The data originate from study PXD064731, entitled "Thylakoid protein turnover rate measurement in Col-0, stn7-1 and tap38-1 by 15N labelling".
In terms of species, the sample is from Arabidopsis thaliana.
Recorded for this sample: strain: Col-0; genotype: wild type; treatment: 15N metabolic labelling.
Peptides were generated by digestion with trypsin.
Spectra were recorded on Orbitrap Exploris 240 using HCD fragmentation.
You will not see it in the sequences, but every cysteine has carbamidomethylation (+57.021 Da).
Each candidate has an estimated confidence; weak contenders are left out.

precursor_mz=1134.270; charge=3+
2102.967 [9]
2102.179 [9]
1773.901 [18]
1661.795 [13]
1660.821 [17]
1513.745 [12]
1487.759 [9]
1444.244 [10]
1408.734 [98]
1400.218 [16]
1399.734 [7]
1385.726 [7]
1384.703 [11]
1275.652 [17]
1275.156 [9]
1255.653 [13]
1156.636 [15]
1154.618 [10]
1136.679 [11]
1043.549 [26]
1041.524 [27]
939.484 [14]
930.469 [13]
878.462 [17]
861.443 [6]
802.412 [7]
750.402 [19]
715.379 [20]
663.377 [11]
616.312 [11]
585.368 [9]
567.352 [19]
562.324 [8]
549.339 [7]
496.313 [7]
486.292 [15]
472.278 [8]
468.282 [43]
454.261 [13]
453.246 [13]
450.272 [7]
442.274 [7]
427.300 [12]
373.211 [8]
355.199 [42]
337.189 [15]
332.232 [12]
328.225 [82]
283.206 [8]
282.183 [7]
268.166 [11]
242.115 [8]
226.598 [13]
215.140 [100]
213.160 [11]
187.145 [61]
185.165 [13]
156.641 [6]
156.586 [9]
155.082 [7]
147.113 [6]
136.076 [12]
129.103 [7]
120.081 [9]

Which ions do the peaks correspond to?
y1 +K (147.113); y3 +GK (332.232); y5 +TE (562.324); y6 +T (663.377); y7 +S (750.402); y8 +Q (878.462); y9 +Y (1041.524); y10 +L (1154.618); y11 +T (1255.653); y12 +E (1384.703); y13 +E (1513.745); y14 +F (1660.821); y15 +L (1773.901); y23 2+ (1275.156); y26 2+ +PGL (1408.734); y27 2+ +A (1444.244); y28 2+ +S (1487.759); b2 +TL (215.140); b3 +L (328.225); b4 +V (427.300); b6 +SA (585.368); y1-H2O (129.103); y8-NH3 (861.443); y26-H2O 2+ (1399.734); y26-NH3 2+ (1400.218); b5-H2O (496.313); b6-H2O (567.352); a2 (187.145); PG internal (155.082); LV-CO internal (185.165); LV internal (213.160); PGL internal (268.166); VSAP internal (355.199); PGLGQ internal (453.246); PGLGQY internal (616.312); Imm-F (120.081); Imm-Y (136.076); y23 2+ M+1 (1275.652)

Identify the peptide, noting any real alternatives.
  TLLVSAPGLGQYVSGAILFEETLYQSTTEGKK 99%

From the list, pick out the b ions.
b2, b3, b4 and b6.

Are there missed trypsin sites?
The number of missed sites is 1: after K31.

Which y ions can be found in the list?
y1, y3, y5, y6, y7, y8, y9, y10, y11, y12, y13, y14, y15, y23, y26, y27 and y28.

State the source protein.
Fructose-bisphosphate aldolase 2, chloroplastic (FBA2, Q944G9), residues 100 to 131 (shared; other genes: 1).